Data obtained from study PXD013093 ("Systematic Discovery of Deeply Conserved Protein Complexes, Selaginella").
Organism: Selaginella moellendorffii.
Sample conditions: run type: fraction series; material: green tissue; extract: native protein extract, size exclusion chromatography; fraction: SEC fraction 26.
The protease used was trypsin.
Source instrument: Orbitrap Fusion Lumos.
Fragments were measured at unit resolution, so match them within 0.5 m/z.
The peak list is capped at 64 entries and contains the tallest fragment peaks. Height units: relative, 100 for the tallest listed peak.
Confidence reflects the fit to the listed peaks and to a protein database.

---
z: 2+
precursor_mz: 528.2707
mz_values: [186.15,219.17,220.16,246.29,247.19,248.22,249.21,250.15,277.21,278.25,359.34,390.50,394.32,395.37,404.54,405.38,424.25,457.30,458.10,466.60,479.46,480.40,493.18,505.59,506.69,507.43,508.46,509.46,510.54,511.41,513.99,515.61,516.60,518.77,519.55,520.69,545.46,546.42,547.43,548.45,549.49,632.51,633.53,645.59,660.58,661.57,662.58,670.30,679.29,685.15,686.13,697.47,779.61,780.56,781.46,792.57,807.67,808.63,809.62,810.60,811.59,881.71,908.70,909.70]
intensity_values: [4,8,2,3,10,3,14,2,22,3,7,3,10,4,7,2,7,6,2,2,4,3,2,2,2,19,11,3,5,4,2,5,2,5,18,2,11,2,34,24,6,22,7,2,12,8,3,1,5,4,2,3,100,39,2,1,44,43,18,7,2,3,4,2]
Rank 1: FEFSWLAR
Confidence: 0.99
Close rivals: none
Mods: none | Elemental formula: C52H70N12O12 | Calculated mass: 1054.5236 Da | Intensity explained: 42% | Backbone bonds with an ion: 6 of 7 | Protein match: Coenzyme Q-binding protein COQ10 START domain-containing protein (SELMODRAFT_48440, D8RME2) | Location: 54-61 | Taxon: Selaginella moellendorffii | Precursor neutral mass: 1054.527 Da | Order not shown by the fragments: A7-R8
Fragment annotation:
246.29,y2
359.34,y3
545.46,y4
632.51,y5
779.61,y6
908.70,y7
277.21,b2
424.25,b3
697.47,b5
249.21,a2
519.55,prec-H2O++
546.42,y4 13C
633.53,y5 13C
780.56,y6 13C
909.70,y7 13C